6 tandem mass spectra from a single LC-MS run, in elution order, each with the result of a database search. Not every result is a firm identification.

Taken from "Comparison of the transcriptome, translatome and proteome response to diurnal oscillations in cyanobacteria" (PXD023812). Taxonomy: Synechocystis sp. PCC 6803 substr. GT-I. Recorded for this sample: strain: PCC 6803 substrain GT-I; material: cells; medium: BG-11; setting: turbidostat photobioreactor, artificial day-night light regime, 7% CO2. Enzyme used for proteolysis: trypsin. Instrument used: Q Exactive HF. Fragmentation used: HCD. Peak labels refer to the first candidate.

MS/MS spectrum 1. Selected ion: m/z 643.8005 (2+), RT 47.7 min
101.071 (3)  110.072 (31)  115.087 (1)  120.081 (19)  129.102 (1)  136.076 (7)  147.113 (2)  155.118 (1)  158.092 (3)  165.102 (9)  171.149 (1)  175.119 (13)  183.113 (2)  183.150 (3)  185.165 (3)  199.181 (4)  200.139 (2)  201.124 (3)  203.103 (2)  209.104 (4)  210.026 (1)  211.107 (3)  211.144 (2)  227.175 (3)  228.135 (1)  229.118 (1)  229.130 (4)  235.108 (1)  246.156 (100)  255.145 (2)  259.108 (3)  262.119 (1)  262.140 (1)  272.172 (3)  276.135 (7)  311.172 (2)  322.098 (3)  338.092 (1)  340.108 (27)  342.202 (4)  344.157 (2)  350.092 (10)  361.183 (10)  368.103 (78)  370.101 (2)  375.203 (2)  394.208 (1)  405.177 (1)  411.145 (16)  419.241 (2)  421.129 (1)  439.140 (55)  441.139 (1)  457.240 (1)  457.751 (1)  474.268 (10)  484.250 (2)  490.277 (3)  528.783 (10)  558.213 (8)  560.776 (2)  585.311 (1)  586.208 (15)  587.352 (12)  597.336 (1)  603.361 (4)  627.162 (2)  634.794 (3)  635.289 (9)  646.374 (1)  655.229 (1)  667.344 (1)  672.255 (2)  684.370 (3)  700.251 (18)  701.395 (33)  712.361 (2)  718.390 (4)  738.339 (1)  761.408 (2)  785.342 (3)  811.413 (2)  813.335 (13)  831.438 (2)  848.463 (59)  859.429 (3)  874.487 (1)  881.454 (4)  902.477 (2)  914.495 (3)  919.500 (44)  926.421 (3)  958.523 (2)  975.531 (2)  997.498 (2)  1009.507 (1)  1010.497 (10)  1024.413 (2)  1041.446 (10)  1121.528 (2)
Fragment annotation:
110.072  imm. H
120.081  imm. F
158.092  y1-NH3
175.119  y1
199.181  int. LL-CO
200.139  int. NL-CO
201.124  int. LD-CO
209.104  int. HA
227.175  int. LL
228.135  int. NL
229.118  int. LD
229.130  y2-NH3
246.156  y2
262.119  int. FN
340.108  a3
342.202  int. LLD
344.157  y3-NH3
350.092  b3-H2O
361.183  y3
368.103  b3
375.203  int. FNL
411.145  a4
421.129  b4-H2O
439.140  b4
457.240  y4-NH3
474.268  y4
528.783  y9^2
558.213  a5
586.208  b5
587.352  y5
634.794  parent-H2O^2
635.289  parent-NH3^2
672.255  a6
684.370  y6-NH3
700.251  b6
701.395  y6
785.342  a7
813.335  b7
831.438  y7-NH3
848.463  y7
902.477  y8-NH3
919.500  y8
926.421  b8
1024.413  b9-NH3
1041.446  b9
Peptide matches: {"C(pyrocam)SHAFNLLDAR": "likely, 75%"}
Precursor neutral mass: 1285.586 Da

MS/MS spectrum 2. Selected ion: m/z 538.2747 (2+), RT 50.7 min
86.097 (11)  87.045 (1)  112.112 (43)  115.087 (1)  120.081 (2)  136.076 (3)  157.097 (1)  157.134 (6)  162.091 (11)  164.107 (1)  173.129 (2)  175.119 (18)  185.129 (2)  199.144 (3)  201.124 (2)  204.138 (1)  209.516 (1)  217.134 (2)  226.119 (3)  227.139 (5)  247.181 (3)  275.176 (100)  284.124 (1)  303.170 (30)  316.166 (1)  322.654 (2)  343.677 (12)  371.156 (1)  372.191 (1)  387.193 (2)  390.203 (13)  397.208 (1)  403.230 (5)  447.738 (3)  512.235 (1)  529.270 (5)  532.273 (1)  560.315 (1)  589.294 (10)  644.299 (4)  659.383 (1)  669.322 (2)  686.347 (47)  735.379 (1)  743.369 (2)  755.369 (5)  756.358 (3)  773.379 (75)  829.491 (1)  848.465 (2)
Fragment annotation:
86.097  imm. L/I
136.076  imm. Y
162.091  a1
173.129  int. LS-CO
175.119  y1
201.124  int. LS
275.176  a2
284.124  int. PGE
303.170  b2
343.677  y6^2
371.156  int. SPGE
372.191  b3-H2O
387.193  y7^2
390.203  b3
397.208  int. PGEL
403.230  y3
512.235  int. PGELD
529.270  parent-H2O^2
532.273  y4
589.294  y5
669.322  y6-NH3
686.347  y6
755.369  y7-H2O
756.358  y7-NH3
773.379  y7
Peptide matches: {"(+26)-YLSPGELDR": "probable, 85%"}
PTMs: an acetaldehyde adduct on the N-terminus; Bonds covered: 6 of 8; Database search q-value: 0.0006; Precursor neutral mass: 1074.535 Da

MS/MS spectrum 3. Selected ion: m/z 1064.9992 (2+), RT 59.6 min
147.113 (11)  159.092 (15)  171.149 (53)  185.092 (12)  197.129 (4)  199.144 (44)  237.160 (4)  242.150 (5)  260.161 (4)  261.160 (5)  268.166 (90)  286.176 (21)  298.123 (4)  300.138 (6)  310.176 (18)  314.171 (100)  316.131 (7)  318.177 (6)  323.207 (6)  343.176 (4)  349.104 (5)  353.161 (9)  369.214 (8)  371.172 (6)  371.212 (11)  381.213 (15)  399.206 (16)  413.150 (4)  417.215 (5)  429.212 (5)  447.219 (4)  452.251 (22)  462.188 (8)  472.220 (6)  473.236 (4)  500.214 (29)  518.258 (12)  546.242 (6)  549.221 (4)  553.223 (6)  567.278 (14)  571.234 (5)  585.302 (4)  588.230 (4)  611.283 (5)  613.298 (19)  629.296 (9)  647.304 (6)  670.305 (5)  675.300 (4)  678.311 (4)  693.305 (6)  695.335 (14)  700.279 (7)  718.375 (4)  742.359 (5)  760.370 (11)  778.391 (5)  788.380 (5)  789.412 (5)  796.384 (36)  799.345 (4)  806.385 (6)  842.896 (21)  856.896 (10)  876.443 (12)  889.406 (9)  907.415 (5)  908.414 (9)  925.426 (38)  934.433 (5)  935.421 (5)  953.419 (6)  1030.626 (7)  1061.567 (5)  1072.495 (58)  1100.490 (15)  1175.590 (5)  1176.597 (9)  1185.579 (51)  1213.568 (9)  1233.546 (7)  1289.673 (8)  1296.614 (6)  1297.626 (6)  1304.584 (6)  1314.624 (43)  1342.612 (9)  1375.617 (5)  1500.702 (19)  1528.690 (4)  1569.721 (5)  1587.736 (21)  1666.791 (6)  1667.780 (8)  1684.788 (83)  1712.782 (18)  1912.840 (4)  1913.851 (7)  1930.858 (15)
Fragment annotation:
147.113  y1
159.092  imm. W
171.149  a2
199.144  b2
261.160  int. LF
268.166  b3-H2O
286.176  b3
310.176  y2
316.131  int. WE
381.213  y3
399.206  b4-H2O
417.215  b4
429.212  int. WEL
452.251  y4
567.278  y5
611.283  b6-H2O
629.296  b6
678.311  y6-NH3
695.335  y6
796.384  y7
856.896  y14^2
907.415  y8-H2O
925.426  y8
1072.495  y9
1185.579  y10
1296.614  y11-H2O
1297.626  y11-H2O+i
1314.624  y11
1500.702  y12
1712.782  y14
1912.840  y16-H2O
1913.851  y16-H2O+i
1930.858  y16
Peptide matches: {"VVSMPS(fo)WELFETQDAAYK": "unlikely, 25%", "VVS(fo)MPSWELFETQDAAYK": "unlikely, 25%"}
The site of the modification is ambiguous.
Precursor neutral mass: 2127.984 Da

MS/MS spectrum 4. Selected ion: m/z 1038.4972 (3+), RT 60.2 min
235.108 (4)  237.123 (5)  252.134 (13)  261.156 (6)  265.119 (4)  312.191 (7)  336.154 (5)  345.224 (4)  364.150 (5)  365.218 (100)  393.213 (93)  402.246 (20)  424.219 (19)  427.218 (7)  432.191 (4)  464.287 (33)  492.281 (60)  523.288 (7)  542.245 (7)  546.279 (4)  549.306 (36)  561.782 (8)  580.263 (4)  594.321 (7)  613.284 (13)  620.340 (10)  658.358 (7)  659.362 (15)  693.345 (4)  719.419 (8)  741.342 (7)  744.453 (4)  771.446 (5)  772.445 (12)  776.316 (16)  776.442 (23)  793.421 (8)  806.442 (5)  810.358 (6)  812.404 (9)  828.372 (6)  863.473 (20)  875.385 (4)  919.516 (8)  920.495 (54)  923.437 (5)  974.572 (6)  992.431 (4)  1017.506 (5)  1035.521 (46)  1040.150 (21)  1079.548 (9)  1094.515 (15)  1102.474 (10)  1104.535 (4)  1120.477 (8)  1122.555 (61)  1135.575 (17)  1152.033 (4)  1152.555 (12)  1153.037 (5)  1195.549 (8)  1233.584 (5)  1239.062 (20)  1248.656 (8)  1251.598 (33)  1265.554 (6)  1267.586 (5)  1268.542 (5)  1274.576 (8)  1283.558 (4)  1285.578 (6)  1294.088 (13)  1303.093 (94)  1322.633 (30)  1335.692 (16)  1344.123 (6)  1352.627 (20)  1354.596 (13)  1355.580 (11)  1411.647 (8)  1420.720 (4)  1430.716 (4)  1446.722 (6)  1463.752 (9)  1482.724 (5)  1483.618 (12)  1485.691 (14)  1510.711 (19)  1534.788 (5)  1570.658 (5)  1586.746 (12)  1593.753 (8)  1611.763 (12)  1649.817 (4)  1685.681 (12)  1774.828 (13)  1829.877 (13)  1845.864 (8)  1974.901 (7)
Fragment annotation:
235.108  int. YA
237.123  int. TY-CO
265.119  int. TY
336.154  int. TYA
345.224  y3
364.150  int. YAE
393.213  b4-NH3
402.246  y4
492.281  b5-NH3
561.782  y12^2
620.340  b7-NH3
719.419  y7
776.442  y8
793.421  b9-H2O
863.473  y9
920.495  y10
923.437  b19-NH3^2
1017.506  y11-H2O
1035.521  y11
1094.515  y22^2
1104.535  y12-H2O
1122.555  y12
1152.033  y23^2
1152.555  b12-NH3
1195.549  y24^2
1233.584  y13-H2O
1239.062  y25^2
1251.598  y13
1267.586  b13-NH3
1274.576  y26^2
1294.088  y27-H2O^2
1303.093  y27^2
1322.633  y14
1344.123  y28-NH3^2
1352.627  y28^2
1411.647  b15-NH3
1485.691  y15
1510.711  b16-NH3
1586.746  y16
1611.763  b17-NH3
1774.828  b18-NH3
1829.877  y19
1845.864  b19-NH3
1974.901  b20-NH3
Peptide matches: {"QPALVGASSDSRN(deam)GSVTYAESN(deam)GSGGLFGGLR": "probable, 95%"}
PTMs: deamidation on N13 and deamidation on N22; Bonds covered: 20 of 31; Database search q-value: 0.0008; Precursor neutral mass: 3112.470 Da

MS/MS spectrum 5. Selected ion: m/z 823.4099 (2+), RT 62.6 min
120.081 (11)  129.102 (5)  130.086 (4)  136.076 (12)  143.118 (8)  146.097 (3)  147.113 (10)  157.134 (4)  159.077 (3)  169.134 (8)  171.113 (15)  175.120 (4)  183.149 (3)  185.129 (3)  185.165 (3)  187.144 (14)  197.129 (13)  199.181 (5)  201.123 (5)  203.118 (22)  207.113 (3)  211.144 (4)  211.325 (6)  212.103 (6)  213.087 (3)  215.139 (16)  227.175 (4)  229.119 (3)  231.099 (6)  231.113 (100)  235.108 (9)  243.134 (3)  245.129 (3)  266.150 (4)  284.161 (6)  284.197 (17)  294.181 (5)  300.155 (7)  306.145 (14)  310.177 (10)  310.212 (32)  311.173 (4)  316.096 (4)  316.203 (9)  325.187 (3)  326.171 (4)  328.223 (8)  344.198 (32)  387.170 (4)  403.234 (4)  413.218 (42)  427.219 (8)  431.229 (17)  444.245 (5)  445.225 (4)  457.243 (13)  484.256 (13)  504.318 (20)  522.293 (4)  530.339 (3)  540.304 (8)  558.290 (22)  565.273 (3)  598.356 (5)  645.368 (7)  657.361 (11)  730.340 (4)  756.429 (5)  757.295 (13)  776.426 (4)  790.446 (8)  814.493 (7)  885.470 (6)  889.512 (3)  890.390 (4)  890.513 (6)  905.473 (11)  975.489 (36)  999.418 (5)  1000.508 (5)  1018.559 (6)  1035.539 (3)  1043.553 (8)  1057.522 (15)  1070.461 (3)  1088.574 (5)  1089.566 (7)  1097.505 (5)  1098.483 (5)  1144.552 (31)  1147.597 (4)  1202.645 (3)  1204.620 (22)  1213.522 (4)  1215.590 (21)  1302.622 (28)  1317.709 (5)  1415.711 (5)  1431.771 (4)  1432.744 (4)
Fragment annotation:
120.081  imm. F
129.102  y1-H2O
130.086  y1-NH3
136.076  imm. Y
143.118  int. GL-CO
146.097  a1
147.113  y1
159.077  int. SA
171.113  int. GL
201.123  int. LS
203.118  a2
229.119  int. EV
231.113  b2
310.177  y2
316.203  a3
344.198  b3
403.234  a4
413.218  b4-H2O
431.229  b4
457.243  y3
484.256  b5-H2O
558.290  y4
657.361  y5
756.429  y6
885.470  y7
890.390  b9
1000.508  y8
1057.522  y9
1144.552  y10
1215.590  y11
1302.622  y12
1415.711  y13
Peptide matches: {"(+26)-FGLSASGDEVVTFYK": "probable, 90%"}
PTMs: an acetaldehyde adduct on the N-terminus; Bonds covered: 13 of 14; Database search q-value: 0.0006; Precursor neutral mass: 1644.805 Da

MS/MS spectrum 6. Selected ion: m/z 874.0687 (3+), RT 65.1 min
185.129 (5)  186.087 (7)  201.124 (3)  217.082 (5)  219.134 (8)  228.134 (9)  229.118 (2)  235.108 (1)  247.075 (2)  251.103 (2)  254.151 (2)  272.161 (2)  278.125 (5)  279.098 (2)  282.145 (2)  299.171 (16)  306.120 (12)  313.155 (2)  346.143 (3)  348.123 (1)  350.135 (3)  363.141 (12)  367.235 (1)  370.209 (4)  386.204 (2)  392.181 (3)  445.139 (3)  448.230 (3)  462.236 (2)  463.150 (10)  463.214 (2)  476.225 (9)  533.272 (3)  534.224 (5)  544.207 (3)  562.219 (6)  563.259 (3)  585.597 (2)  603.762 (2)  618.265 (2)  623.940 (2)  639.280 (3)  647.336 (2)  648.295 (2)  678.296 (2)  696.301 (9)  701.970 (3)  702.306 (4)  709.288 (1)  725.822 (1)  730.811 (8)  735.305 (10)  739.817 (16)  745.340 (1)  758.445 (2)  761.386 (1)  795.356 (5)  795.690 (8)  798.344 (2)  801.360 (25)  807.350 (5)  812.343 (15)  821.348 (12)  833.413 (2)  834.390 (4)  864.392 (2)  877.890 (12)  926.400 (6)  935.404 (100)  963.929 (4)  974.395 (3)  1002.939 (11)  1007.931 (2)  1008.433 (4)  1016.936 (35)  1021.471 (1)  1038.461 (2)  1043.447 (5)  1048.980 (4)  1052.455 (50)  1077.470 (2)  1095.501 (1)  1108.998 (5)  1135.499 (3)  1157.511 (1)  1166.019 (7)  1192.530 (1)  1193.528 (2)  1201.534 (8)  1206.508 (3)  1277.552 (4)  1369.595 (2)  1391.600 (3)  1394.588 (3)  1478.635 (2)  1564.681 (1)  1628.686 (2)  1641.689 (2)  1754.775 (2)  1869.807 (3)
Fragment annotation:
185.129  int. AI
186.087  int. AN
201.124  y2-H2O
219.134  y2
228.134  int. IN
229.118  int. LD
235.108  int. YA
251.103  int. SY
272.161  y3-H2O
278.125  a3
279.098  int. DY
299.171  int. AIN
306.120  b3
350.135  int. DYA
363.141  b4
370.209  int. AINA
386.204  y4-H2O
392.181  int. YLD
448.230  a5
462.236  int. YAIN
476.225  b5
563.259  b6
603.762  b12^2
639.280  b13^2
696.301  b14^2
730.811  b15-H2O^2
735.305  b8
739.817  b15^2
812.343  b16-H2O^2
821.348  b16^2
877.890  b17^2
926.400  b18-H2O^2
935.404  b18^2
1007.931  b19-H2O^2
1008.433  b19-H2O^2+i
1016.936  b19^2
1043.447  b20-H2O^2
1052.455  b20^2
1077.470  b11
1108.998  b21^2
1157.511  b22-NH3^2
1166.019  b22^2
1192.530  b23-H2O^2
1201.534  b23^2
1206.508  b12
1277.552  b13
1391.600  b14
1478.635  b15
1641.689  b16
1754.775  b17
1869.807  b18
Peptide matches: {"AN(-nh3)HGLSGDARDEANSYLDYAINALS": "likely, 65%"}
Precursor neutral mass: 2619.184 Da